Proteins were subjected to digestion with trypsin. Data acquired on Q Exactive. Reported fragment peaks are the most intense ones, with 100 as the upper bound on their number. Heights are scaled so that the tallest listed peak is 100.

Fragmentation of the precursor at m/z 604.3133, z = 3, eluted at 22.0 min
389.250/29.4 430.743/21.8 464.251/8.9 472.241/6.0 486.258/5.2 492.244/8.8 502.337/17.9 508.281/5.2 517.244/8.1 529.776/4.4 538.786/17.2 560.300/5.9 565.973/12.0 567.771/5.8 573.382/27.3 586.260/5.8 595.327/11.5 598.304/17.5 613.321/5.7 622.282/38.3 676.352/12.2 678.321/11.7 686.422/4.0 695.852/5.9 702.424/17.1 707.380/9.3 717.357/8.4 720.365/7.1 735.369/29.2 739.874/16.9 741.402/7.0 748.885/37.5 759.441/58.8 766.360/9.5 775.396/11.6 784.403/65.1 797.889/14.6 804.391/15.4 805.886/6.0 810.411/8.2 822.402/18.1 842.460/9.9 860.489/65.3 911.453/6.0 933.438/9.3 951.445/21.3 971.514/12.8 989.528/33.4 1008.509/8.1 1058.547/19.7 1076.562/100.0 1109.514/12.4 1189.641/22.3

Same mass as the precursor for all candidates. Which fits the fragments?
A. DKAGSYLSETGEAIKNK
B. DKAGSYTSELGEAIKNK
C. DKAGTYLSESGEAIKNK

Pick A, DKAGSYLSETGEAIKNK. Matched b and y ions stand at 20 for A, 12 for B and 9 for C.

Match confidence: near certain, 99%
Peak assignments:
389.250	y3
430.743	y8^2+
486.258	y9-H2O^2+
502.337	y4
529.776	y10-H2O^2+
538.786	y10^2+
565.973	y16^3+
573.382	y5
595.327	y11^2+
598.304	p-H2O^3+
622.282	b6
702.424	y6
717.357	b7-H2O
720.365	y13^2+
735.369	b7
739.874	y14-H2O^2+
748.885	y14^2+
759.441	y7
775.396	y15-H2O^2+
784.403	y15^2+
804.391	b8-H2O
822.402	b8
860.489	y8
933.438	b9-H2O
951.445	b9
971.514	y9-H2O
989.528	y9
1058.547	y10-H2O
1076.562	y10
1109.514	b11
1189.641	y11